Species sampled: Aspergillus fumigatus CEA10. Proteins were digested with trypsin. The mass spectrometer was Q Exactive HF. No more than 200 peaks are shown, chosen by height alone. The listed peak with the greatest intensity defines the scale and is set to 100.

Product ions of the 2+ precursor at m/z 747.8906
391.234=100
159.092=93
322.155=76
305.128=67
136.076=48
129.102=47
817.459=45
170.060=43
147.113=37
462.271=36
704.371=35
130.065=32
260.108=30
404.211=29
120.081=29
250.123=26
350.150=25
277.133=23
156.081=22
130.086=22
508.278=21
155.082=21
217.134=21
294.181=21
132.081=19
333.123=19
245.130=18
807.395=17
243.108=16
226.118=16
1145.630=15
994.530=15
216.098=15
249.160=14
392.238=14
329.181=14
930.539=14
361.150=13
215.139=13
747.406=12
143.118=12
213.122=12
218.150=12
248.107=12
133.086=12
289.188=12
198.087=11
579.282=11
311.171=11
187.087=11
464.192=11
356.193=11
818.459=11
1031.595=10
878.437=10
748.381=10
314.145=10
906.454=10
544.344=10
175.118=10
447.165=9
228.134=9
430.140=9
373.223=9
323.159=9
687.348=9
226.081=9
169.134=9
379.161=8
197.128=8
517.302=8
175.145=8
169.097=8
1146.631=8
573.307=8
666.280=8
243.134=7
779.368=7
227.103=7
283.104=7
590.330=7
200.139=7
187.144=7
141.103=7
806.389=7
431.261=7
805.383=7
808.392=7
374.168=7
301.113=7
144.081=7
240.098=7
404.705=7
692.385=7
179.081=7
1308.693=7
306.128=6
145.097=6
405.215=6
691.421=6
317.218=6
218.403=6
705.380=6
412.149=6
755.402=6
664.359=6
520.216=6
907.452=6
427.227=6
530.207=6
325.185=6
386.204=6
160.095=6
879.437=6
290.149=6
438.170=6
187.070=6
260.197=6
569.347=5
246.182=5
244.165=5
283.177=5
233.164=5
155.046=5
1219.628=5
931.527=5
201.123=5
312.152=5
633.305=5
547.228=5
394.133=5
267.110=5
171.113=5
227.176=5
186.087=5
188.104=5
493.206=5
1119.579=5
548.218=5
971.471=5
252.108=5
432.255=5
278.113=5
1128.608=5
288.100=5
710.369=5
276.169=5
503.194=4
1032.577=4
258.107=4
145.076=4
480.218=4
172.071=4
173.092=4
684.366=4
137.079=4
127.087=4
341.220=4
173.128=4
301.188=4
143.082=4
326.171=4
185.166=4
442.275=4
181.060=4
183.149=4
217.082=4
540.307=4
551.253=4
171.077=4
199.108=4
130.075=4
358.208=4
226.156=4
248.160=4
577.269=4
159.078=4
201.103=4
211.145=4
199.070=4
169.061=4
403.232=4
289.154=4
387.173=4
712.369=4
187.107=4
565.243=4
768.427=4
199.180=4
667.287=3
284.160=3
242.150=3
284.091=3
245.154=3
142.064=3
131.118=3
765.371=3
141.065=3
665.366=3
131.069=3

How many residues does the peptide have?
It contains 12 residues.

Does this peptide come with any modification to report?
No modification to report.

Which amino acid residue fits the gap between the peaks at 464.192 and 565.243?
Spacing 101.051 -> threonine (T), residue mass 101.048.

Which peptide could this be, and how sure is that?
{"WYNTIINQAPFK": "99%"}

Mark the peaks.
120.081 -> immonium F, 129.102 -> y1-H2O, 130.086 -> y1-NH3, 136.076 -> immonium Y, 137.079 -> immonium Y isotope, 147.113 -> y1, 159.092 -> immonium W, 160.095 -> immonium W isotope, 276.169 -> y2-H2O, 294.181 -> y2, 311.171 -> internal-NTI-H2O, 314.145 -> internal-NQA, 322.155 -> a2, 323.159 -> a2 isotope, 329.181 -> internal-NTI, 341.220 -> internal-IIN, 350.150 -> b2, 356.193 -> internal-INQ, 361.150 -> internal-YNT-H2O, 373.223 -> y3-H2O, 379.161 -> internal-YNT, 391.234 -> y3, 392.238 -> y3 isotope, 427.227 -> internal-INQA, 447.165 -> b3-NH3, 462.271 -> y4, 464.192 -> b3, 547.228 -> b4-H2O, 548.218 -> b4-NH3, 565.243 -> b4, 573.307 -> y5-NH3, 590.330 -> y5, 687.348 -> y6-NH3, 704.371 -> y6, 705.380 -> y6 isotope, 817.459 -> y7, 818.459 -> y7 isotope, 930.539 -> y8, 1031.595 -> y9, 1128.608 -> y10-NH3, 1145.630 -> y10, 1146.631 -> y10 isotope, 1308.693 -> y11

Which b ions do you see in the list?
b2, b3 and b4.

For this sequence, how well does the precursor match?
Taking 747.8906 as the calculated m/z, the error equals 0.0 ppm.